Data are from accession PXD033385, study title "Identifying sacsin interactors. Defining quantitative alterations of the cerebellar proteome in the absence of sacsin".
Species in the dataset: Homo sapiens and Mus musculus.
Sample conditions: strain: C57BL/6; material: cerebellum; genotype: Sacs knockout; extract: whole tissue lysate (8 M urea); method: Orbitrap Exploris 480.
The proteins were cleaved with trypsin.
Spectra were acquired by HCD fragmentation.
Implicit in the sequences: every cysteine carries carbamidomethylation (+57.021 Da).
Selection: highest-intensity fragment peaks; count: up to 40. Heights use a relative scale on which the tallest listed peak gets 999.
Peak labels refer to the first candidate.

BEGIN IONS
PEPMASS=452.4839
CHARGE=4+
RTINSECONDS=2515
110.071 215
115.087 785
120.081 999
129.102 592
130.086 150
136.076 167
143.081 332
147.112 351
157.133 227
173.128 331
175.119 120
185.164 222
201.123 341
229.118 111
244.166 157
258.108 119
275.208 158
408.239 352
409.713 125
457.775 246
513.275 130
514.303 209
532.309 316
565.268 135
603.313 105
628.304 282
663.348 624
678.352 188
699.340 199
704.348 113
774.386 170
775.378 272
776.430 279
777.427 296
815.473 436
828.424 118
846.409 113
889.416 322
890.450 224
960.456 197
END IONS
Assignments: {"147.112": "y1", "275.208": "y2", "532.309": "y4", "663.348": "y5", "776.430": "y6", "143.081": "b2", "258.108": "b3", "129.102": "y1-H2O", "130.086": "y1-NH3", "514.303": "y4-H2O", "115.087": "a2", "513.275": "internal DLRQ", "120.081": "imm F"}
Likeliest peptide: AADLRQDFNLMEQKK, probability 99%
Modifications: none | Error: -1.6 ppm | Explained intensity: 47% | Bonds covered: 7 of 14 | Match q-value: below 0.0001 | Neutral mass: 1805.906 Da